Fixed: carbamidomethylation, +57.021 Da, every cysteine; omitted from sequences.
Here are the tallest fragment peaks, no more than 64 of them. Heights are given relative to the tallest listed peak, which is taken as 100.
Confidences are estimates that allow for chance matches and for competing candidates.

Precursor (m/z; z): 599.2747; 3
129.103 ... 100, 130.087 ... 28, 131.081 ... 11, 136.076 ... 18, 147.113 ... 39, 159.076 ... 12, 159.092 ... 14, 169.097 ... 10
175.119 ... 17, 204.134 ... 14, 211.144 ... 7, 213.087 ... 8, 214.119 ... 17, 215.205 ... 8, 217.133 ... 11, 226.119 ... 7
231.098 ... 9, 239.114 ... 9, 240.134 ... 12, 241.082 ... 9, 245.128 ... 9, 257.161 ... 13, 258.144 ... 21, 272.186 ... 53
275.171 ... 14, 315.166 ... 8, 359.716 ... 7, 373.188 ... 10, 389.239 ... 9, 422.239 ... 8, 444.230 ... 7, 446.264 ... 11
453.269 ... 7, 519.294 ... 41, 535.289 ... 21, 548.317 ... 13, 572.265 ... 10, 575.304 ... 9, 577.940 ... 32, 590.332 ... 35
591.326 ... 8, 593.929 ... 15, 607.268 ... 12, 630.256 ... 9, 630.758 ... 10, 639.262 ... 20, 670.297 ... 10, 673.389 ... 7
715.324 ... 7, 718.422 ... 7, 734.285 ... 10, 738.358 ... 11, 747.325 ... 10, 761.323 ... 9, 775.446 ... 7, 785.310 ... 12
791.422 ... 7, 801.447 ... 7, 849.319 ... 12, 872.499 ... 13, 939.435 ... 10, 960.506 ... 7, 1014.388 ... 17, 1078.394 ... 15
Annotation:
| m/z | ion |
|---|---|
| 129.103 | y1-H2O |
| 130.087 | y1-NH3 |
| 147.113 | y1 |
| 159.092 | immonium W |
| 257.161 | y2-H2O |
| 258.144 | y2-NH3 |
| 275.171 | y2 |
| 315.166 | internal-DKA |
| 359.716 | y6(2+) |
| 373.188 | internal-PFQ |
| 422.239 | y3 |
| 444.230 | a3 |
| 519.294 | y4 |
| 577.940 | p-CH4SO(3+) |
| 590.332 | y5 |
| 630.256 | b10-H2O(2+) |
| 630.758 | b10-NH3(2+) |
| 639.262 | b10(2+) |
| 670.297 | b5-CH4SO |
| 718.422 | y6 |
| 734.285 | b5 |
| 761.323 | b12(2+) |
| 849.319 | b6 |
| 1014.388 | b8-CH4SO |
| 1078.394 | b8 |
Assignment: WREM(ox)DDNDKAPFQK (99%)
Modified residues: oxidation on M4; Molecular formula: C77H114N22O26S; Monoisotopic mass: 1794.7995 Da; Intensity explained: 52%; Protein: ATHMG (ARABIDOPSIS THALIANA HIGH MOBILITY GROUP) transcription factor (Esi_0159_0039, D7FLE3); Neutral mass: 1794.802 Da; Residues whose order the peaks leave open: W1-D5, N7-D8

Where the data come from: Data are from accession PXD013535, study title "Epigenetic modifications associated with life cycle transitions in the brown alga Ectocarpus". The sample was taken from Ectocarpus siliculosus. The study surveys histone post-translational modifications in the brown alga Ectocarpus by mass spectrometry of gel-purified histones. It combines this census with ChIP-seq and RNA-seq of sporophyte and gametophyte generations to relate histone marks to generation-biased gene expression. The deposited runs are identification runs. Experimental condition: strain: Ec32; material: histones from isolated nuclei; extract: acid-extracted histones, SDS-PAGE gel band, protease digest. Digestion: trypsin. Run on Q Exactive HF-X, fragmented with HCD.